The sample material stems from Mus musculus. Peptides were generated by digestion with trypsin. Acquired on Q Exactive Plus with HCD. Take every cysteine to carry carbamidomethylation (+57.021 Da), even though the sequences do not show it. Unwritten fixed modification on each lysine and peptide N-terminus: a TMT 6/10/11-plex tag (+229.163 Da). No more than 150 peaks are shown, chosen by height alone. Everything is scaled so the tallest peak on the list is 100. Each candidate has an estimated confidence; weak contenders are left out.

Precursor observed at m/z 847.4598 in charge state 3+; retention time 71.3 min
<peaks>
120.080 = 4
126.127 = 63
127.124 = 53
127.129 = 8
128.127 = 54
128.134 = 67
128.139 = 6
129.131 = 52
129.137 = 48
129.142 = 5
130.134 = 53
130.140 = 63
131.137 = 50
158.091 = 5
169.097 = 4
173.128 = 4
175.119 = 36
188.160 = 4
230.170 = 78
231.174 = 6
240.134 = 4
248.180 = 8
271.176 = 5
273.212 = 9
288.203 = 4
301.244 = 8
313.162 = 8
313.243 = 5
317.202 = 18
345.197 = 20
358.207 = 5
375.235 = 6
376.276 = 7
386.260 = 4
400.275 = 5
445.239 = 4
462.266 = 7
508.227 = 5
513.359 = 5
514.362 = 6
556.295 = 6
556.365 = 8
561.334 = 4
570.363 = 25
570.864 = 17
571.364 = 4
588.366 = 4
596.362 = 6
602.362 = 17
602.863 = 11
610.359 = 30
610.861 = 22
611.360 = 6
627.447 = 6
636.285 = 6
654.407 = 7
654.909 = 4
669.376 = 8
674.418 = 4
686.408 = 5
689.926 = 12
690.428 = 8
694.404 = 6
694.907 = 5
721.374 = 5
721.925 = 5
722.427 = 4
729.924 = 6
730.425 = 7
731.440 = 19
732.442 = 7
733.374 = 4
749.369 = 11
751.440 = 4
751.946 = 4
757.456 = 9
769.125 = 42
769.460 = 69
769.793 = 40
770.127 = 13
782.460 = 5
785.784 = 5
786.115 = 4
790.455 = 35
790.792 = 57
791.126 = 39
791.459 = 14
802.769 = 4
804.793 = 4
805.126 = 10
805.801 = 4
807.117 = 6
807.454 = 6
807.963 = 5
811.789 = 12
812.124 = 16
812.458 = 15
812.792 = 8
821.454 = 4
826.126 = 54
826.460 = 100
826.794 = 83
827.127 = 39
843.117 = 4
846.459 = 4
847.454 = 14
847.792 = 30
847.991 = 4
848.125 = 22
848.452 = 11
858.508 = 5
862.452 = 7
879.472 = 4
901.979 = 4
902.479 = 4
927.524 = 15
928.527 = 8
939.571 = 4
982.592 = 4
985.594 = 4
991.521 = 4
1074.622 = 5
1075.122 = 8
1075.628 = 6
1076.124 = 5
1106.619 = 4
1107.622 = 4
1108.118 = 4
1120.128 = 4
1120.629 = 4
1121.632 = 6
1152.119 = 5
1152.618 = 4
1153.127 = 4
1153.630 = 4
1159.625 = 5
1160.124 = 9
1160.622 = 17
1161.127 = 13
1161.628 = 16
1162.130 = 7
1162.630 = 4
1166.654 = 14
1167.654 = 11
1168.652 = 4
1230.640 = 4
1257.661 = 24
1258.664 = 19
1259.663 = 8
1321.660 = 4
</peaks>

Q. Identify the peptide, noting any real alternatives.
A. DM(+31.99)AGLLKPAACTM(+15.99)LVSSLR
Assignment confidence: highly likely, 90%

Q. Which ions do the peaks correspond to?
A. 826.460 [parent-CH4SO^3 isotope] | 826.794 [parent-CH4SO^3 2nd isotope] | 230.170 [whole tag] | 128.134 [reporter ion] | 130.140 [reporter ion] | 126.127 [reporter ion] | 826.126 [parent-CH4SO^3] | 128.127 [reporter ion] | 127.124 [reporter ion] | 130.134 [reporter ion] | 129.131 [reporter ion] | 131.137 [reporter ion] | 129.137 [reporter ion] | 827.127 [parent-CH4SO^3 3rd isotope] | 175.119 [y1] | 847.792 [parent^3 isotope] | 610.359 [b7^2] | 1257.661 [y12-CH4SO] | 610.861 [b7^2 isotope] | 848.125 [parent^3 2nd isotope] | 345.197 [b1] | 1258.664 [y12-CH4SO isotope] | 317.202 [a1] | 847.454 [parent^3] | 848.452 [parent^3 3rd isotope] | 749.369 [b5] | 757.456 [y7-CH4SO] | 127.129 [reporter ion] | 1259.663 [y12-CH4SO 2nd isotope] | 462.266 [y4] | 862.452 [b6] | 730.425 [b10^2 isotope] | 729.924 [b10^2] | 611.360 [b7^2 2nd isotope] | 636.285 [b4] | 231.174 [whole tag isotope] | 375.235 [y3] | 694.404 [b9^2] | 128.139 [reporter ion] | 858.508 [y8-CH4SO] | 271.176 [y2-NH3] | 721.374 [a5] | 694.907 [b9^2 isotope] | 158.091 [y1-NH3] | 358.207 [y3-NH3] | 129.142 [reporter ion] | 508.227 [b2] | 821.454 [y7] | 288.203 [y2] | 445.239 [y4-NH3] | 674.418 [y6] | 1321.660 [y12] | 561.334 [y5]

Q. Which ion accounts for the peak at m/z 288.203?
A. mz=288.203; ion=y2; description=the last 2 residues (LR), charge 1+

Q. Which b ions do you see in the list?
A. b1, b2, b4, b5, b6, b7, b9 and b10.

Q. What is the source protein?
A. Pyruvate carboxylase, mitochondrial (Pc, Q05920), residues 742 to 760 (not unique: other genes encoding it, 1).